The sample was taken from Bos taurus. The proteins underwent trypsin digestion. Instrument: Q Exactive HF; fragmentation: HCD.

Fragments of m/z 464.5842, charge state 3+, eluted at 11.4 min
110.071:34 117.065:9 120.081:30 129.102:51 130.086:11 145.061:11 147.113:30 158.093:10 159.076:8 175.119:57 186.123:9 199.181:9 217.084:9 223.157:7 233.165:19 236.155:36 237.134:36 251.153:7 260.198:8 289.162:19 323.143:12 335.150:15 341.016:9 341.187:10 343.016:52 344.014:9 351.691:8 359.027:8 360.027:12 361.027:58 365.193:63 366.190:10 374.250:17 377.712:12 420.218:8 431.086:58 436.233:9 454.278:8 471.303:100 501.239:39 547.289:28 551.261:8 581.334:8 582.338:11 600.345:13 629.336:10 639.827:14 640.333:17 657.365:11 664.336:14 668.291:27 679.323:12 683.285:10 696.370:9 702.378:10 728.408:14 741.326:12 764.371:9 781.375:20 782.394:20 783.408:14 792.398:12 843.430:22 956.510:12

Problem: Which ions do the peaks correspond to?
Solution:
175.119,y1
374.250,y3
471.303,y4
236.155,y4 2+
600.345,y5
728.408,y6
843.430,y7
956.510,y8
547.289,y9 2+
365.193,y9 3+
639.827,y11 2+
436.233,b4
664.336,b6
792.398,b7
158.093,y1-NH3
454.278,y4-NH3
582.338,y5-H2O
501.239,b9-NH3 2+
696.370,p 2+
323.143,int GQH
110.071,imm. H
640.333,y11 2+ isotope

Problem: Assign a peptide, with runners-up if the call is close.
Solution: LGQHLDQEPAKR (prob. 0.99)